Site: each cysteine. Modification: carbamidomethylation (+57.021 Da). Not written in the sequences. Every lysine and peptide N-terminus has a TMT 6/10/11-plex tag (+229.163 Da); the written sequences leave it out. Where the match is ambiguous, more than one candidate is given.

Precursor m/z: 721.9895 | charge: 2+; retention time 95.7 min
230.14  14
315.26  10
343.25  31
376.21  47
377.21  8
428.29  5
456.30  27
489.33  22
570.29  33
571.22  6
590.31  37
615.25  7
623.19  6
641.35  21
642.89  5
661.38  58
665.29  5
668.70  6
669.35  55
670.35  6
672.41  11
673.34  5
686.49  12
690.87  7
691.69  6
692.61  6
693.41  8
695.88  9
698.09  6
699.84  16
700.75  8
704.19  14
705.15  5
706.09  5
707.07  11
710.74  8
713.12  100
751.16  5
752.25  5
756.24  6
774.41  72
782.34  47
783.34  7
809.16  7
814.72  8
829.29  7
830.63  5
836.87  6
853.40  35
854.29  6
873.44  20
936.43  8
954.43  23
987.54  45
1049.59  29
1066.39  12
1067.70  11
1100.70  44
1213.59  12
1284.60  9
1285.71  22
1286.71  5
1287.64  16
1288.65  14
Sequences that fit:
#1 LLNVLATIK, probability 0.99
Mods: only the fixed ones
Precursor mass error: +0.5 ppm
Share of listed intensity explained: 72%
Cleavages seen: 8 of 8
Taxon: Mus musculus
Residues whose order the peaks leave open: none
Marked peaks:
ion	m/z
a(1)+	315.26
b(1)+	343.25
y(1)+	376.21
y(1)+ M+1	377.21
a(2)+	428.29
b(2)+	456.30
y(2)+	489.33
b(3)+	570.29
b(3)+ M+1	571.22
y(3)+	590.31
a(4)+	641.35
y(4)+	661.38
b(4)+	669.35
b(4)+ M+1	670.35
parent-H2O++	713.12
y(5)+	774.41
b(5)+	782.34
b(5)+ M+1	783.34
b(6)+	853.40
b(6)+ M+1	854.29
y(6)+	873.44
b(7)-H2O+	936.43
b(7)+	954.43
y(7)+	987.54
b(8)-H2O+	1049.59
b(8)+	1067.70
y(8)+	1100.70

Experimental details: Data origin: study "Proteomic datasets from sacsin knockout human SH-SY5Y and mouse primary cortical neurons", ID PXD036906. Sample source (organism): Mus musculus. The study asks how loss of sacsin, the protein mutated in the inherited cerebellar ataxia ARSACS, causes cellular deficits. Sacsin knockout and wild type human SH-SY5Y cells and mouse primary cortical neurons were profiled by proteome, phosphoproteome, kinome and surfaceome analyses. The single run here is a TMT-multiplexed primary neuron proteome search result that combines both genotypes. The proteins were cleaved with trypsin. Fragmentation by CID. Expect fragment mass errors of up to 0.5 m/z.